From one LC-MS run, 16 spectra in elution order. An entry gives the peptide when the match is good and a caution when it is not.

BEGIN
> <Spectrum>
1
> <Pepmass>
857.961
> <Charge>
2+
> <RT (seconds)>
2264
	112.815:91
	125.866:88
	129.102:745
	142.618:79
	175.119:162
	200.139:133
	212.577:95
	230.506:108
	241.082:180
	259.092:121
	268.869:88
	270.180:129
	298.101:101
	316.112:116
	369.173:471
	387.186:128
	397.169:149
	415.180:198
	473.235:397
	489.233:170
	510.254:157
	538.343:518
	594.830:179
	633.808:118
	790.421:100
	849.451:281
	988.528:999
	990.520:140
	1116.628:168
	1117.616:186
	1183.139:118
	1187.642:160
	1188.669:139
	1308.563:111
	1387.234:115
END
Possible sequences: unidentified

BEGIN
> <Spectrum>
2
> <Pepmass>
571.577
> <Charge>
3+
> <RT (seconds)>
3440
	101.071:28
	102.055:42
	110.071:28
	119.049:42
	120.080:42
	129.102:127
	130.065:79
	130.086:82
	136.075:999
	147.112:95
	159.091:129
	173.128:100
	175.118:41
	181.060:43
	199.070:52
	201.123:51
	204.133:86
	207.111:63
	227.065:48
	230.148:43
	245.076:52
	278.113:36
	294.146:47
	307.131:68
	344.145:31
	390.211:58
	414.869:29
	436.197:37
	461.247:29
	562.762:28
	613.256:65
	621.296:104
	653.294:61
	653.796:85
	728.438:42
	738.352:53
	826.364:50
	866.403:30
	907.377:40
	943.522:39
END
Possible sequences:
#1 EDFPERDDVNW(ox)M(ox)K, 15%
#2 EDFP(ox)ERDDVNWM(ox)K, 15%
Same sequence; the site is what is uncertain.
Interpreted peaks under the best match: 147.112 y1; 294.146 y2; 245.076 b2; 129.102 y1-18; 130.086 y1-17; 230.148 y2-64; 227.065 b2-18; 102.055 a1; 120.080 immonium F; 159.091 immonium W

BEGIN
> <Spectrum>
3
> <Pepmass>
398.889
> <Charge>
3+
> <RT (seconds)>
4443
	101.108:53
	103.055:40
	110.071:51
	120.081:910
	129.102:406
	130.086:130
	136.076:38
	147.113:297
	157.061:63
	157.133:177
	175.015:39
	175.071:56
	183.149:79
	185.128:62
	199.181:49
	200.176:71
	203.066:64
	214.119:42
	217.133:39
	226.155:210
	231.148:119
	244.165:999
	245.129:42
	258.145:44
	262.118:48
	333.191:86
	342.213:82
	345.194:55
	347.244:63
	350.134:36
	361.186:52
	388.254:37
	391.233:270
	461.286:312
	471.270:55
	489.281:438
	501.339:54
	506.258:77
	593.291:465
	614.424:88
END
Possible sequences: no peptide assigned

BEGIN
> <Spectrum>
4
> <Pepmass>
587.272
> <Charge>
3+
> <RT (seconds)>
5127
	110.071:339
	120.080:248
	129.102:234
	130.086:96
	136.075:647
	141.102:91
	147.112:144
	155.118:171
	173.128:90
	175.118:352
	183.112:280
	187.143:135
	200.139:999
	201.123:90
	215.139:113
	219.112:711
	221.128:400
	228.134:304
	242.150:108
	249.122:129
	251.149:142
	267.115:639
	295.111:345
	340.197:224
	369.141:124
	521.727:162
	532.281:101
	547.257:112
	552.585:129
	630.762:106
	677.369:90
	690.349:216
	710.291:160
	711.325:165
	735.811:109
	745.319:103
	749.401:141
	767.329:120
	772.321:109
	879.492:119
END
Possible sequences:
#1 NLIDENYGLASTQQR + a potassium ion in place of a proton (+37.956 Da) (site open), 40%
Interpreted peaks: 175.118 y1; 532.281 y4; 690.349 y6; 710.291 y12(2+); 228.134 b2; 200.139 a2; 242.150 int GLA; 136.075 immonium Y

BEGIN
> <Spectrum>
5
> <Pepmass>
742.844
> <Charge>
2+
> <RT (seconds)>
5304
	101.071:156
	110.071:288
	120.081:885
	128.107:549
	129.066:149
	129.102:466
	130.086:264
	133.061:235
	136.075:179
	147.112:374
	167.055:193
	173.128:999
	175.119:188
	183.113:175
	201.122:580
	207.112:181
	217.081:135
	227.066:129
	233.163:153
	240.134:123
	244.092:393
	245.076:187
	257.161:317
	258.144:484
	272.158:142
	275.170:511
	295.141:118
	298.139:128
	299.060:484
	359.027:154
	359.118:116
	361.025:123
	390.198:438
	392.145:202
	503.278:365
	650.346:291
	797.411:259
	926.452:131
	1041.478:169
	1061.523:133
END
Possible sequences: no peptide assigned

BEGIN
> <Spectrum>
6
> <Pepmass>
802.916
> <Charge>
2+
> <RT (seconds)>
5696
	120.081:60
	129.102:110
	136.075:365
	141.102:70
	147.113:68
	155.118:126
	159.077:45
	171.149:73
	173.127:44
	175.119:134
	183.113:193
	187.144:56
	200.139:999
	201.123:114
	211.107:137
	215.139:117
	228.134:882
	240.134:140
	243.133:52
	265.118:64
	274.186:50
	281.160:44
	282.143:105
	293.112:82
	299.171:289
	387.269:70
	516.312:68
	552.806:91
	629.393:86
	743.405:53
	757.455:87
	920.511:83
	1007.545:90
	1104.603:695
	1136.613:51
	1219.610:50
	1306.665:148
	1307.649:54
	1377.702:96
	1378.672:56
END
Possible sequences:
#1 NLASDP(ox)AYQLEIVR, 60%
Interpreted peaks: 175.119 y1; 274.186 y2; 387.269 y3; 516.312 y4; 629.393 y5; 757.455 y6; 920.511 y7; 1104.603 y9; 552.806 y9(2+); 1306.665 y11; 1377.702 y12; 228.134 b2; 299.171 b3; 211.107 b2-17; 281.160 b3-18; 282.143 b3-17; 200.139 a2; 159.077 int AS; 215.139 int LE-28; 243.133 int LE; 136.075 immonium Y

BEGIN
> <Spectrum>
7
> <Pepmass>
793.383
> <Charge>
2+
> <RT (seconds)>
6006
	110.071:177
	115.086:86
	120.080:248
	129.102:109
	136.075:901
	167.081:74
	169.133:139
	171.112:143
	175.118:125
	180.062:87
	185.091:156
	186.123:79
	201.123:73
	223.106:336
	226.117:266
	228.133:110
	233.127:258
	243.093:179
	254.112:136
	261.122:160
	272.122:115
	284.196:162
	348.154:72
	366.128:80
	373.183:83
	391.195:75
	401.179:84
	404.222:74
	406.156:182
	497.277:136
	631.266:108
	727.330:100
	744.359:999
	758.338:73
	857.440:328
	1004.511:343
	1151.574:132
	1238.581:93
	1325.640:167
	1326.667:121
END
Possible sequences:
#1 YPSSFFLPNE(me)NTR, 65%
Interpreted peaks: 175.118 y1; 744.359 y6; 857.440 y7; 1004.511 y8; 1151.574 y9; 1325.640 y11; 261.122 b2; 348.154 b3; 373.183 y3-17; 727.330 y6-17; 233.127 a2; 167.081 int PS-18; 185.091 int PS; 254.112 int PSS-18; 272.122 int PSS; 120.080 immonium F; 136.075 immonium Y

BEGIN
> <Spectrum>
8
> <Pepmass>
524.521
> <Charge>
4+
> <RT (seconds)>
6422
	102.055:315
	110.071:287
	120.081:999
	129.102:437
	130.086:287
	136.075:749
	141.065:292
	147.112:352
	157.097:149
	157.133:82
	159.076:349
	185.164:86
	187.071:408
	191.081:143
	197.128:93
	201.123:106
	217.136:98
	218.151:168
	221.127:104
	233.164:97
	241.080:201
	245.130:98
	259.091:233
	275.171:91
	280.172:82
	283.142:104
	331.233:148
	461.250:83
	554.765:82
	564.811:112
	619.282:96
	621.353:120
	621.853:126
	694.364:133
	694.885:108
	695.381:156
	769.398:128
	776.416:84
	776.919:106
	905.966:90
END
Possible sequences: no confident match

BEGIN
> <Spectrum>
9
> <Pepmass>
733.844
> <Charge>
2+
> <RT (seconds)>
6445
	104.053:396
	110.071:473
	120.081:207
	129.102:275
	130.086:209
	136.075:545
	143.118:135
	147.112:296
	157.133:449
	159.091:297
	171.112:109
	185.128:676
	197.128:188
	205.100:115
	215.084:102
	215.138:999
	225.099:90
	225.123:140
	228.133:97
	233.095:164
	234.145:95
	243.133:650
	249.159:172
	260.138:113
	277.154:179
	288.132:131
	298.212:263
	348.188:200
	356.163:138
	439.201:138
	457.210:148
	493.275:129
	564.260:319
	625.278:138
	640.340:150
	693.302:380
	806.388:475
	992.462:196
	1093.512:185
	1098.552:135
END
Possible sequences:
#1 ELMAW(ox)LETENSK, 35%
Interpreted peaks: 147.112 y1; 234.145 y2; 348.188 y3; 1093.512 y9; 243.133 b2; 129.102 y1-18; 130.086 y1-17; 225.123 b2-18; 356.163 b3-18; 215.138 a2; 104.053 immonium M; 159.091 immonium W

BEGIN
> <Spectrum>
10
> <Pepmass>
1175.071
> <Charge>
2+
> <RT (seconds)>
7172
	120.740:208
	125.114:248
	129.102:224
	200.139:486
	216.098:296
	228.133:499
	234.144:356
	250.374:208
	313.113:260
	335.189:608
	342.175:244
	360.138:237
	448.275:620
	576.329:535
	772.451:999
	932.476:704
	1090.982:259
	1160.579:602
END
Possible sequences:
#1 NINSEM(ox)SGNIIDLC(cam)PVGALTSK, 90%
Calculated monoisotopic mass: 2348.1352 Da; Intensity explained: 77%; Bonds covered: 9 of 21; Protein match: NADH-ubiquinone oxidoreductase 78 kDa subunit, mitochondrial (DASC09_024410, A0AAV5QKI3); Residues whose order the peaks leave open: N1-I2, S4-I11, D12-L13, P15-V16, G17-A18, S21-K22
Interpreted peaks: 234.144 y2; 335.189 y3; 448.275 y4; 576.329 y6; 772.451 y8; 932.476 y9; 1160.579 y11; 228.133 b2; 342.175 b3; 129.102 y1-18; 200.139 a2

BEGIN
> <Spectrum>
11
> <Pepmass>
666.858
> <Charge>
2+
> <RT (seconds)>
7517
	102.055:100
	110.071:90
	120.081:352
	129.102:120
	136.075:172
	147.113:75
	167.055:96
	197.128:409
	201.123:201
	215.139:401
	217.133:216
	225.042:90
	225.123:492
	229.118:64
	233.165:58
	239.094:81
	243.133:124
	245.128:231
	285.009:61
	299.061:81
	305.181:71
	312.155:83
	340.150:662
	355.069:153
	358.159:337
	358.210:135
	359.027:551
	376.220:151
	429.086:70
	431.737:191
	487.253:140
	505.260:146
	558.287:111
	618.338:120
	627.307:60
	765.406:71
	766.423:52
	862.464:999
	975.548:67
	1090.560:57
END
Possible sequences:
#1 ELN(deam)IPFIEASAK, 90%
Calculated monoisotopic mass: 1331.6973 Da; Intensity explained: 72%; Bonds covered: 9 of 11; Protein match: Ras-related protein SEC4 (DASC09_018550, A0AAV5QJ68); Residues whose order the peaks leave open: E1-L2, S10-A11
Interpreted peaks: 147.113 y1; 305.181 y3; 376.220 y4; 505.260 y5; 618.338 y6; 765.406 y7; 862.464 y8; 431.737 y8(2+); 975.548 y9; 243.133 b2; 358.159 b3; 129.102 y1-18; 201.123 y2-17; 358.210 y4-18; 487.253 y5-18; 225.123 b2-18; 340.150 b3-18; 102.055 a1; 215.139 a2; 217.133 int PF-28; 229.118 int LN(deam); 245.128 int PF; 558.287 int PFIEA; 120.081 immonium F

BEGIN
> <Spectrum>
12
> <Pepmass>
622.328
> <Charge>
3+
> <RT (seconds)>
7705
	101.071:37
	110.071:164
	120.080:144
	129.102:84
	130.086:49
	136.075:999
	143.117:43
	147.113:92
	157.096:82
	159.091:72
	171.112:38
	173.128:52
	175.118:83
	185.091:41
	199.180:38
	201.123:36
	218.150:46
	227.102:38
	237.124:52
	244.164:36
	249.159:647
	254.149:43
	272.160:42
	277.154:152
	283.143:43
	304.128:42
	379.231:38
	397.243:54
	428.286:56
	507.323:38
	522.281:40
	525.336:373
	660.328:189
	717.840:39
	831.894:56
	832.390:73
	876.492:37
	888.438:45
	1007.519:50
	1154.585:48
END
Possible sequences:
#1 YILGNFFMDVHPPLAK via the M+3 peak, 95%
Calculated monoisotopic mass: 1860.9597 Da; Intensity explained: 70%; Bonds covered: 6 of 15; Protein match: Dolichyl-phosphate-mannose--protein mannosyltransferase (DASC09_027230, A0AAV5QMK5); Residues whose order the peaks leave open: Y1-I2, L3-M8, D9-H11, P13-L14
Interpreted peaks: 147.113 y1; 218.150 y2; 428.286 y4; 525.336 y5; 876.492 y8; 277.154 b2; 717.840 b12(2+); 129.102 y1-18; 130.086 y1-17; 201.123 y2-17; 249.159 a2; 143.117 int LG-28; 171.112 int LG; 379.231 int PPLA; 110.071 immonium H; 120.080 immonium F; 136.075 immonium Y

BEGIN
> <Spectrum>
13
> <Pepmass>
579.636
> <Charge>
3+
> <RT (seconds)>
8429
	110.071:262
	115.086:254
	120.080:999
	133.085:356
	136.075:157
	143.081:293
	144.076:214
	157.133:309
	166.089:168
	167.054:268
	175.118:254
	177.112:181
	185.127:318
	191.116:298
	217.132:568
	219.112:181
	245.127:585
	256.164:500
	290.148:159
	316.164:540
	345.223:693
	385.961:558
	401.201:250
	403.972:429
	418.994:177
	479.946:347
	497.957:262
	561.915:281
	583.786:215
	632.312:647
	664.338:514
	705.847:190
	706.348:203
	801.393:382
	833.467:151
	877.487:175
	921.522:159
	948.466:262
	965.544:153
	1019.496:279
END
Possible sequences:
#1 LYRHFADVHYISSK via the M+1 peak, 45%
Interpreted peaks: 833.467 y7; 948.466 y8; 1019.496 y9; 583.786 y10(2+); 217.132 b3(2+); 110.071 immonium H; 120.080 immonium F; 136.075 immonium Y

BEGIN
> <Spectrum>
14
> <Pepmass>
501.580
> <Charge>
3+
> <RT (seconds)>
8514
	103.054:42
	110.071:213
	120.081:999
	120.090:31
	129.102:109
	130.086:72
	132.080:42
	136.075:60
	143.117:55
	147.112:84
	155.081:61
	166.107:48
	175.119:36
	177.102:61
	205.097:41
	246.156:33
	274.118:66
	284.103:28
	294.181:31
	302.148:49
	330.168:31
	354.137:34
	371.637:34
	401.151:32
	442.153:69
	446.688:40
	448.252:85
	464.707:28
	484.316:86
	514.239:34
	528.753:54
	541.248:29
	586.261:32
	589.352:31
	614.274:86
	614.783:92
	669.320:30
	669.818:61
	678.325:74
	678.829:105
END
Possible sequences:
#1 FGLEGAESLIPGFK, carrying a potassium ion in place of a proton (+37.956 Da) at an undetermined site, 40%
Interpreted peaks: 147.112 y1; 294.181 y2; 448.252 y4; 528.753 y10(2+); 678.325 y13(2+); 205.097 b2; 129.102 y1-18; 130.086 y1-17; 669.320 y13-18(2+); 669.818 y13-17(2+); 177.102 a2; 155.081 int PG; 302.148 int PGF; 120.081 immonium F; 678.829 y13(2+) M+1

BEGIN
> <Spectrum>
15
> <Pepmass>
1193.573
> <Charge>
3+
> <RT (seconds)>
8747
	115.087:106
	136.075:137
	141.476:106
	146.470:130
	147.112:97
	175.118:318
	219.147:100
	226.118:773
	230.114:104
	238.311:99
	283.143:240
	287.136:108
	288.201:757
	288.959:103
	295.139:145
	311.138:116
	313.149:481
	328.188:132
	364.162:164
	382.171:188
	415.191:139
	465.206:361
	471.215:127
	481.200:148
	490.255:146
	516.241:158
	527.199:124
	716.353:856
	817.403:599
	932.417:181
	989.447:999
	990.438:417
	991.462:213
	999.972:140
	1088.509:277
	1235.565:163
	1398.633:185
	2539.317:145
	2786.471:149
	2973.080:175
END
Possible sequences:
#1 QTPAETGDLVLDLDLPQSSTVYFVGDTPESDIR, 90%
Calculated monoisotopic mass: 3577.7312 Da; Intensity explained: 64%; Bonds covered: 11 of 32; Protein match: Phosphatidyl synthase (DASC09_042110, A0AAV5QQN8); Termini: one end was not made by the enzyme; Residues whose order the peaks leave open: Q1-T2, P3-V21, P28-E29, S30-D31
Interpreted peaks: 175.118 y1; 288.201 y2; 490.255 y4; 716.353 y6; 817.403 y7; 932.417 y8; 989.447 y9; 1088.509 y10; 1235.565 y11; 1398.633 y12; 230.114 b2; 226.118 int PQ; 283.143 int YF-28; 295.139 int PQS-18; 311.138 int YF; 313.149 int PQS; 136.075 immonium Y

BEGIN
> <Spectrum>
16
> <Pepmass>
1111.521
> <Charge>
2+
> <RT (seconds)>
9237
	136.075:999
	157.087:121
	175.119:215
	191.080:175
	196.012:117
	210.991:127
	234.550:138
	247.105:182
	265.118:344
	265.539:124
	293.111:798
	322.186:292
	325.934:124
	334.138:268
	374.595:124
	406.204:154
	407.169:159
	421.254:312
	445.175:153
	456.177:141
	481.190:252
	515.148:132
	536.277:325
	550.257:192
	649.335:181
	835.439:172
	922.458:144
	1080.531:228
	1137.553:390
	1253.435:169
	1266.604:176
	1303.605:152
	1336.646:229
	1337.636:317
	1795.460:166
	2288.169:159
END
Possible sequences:
#1 ANYEYELAQ(deam)GSATWVDVFR via the M+2 peak, 70%
#2 AN(deam)YEYELAQGSATWVDVFR via the M+2 peak, 10%
#3 ANYEYELAQGSATWVDVFR via the M+3 peak, 10%
Deamidation and a 13C precursor both add about 1 Da.
Protein match: Major facilitator superfamily (MFS) profile domain-containing protein (DASC09_061700, A0AAV5QVU0)
Interpreted peaks under the best match: 175.119 y1; 322.186 y2; 421.254 y3; 536.277 y4; 922.458 y7; 1080.531 y9; 1137.553 y10; 1266.604 y11; 1337.636 y12; 456.177 int YEY; 136.075 immonium Y

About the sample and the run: Taxonomy: Saccharomycopsis capsularis. The sample: strain: CBS 5064; material: cells; treatment: sporulation conditions; medium: YM agar; time: 24 days at 25 °C. Proteins were digested with trypsin. The fragmentation method was HCD, and the measurements were made on Q Exactive.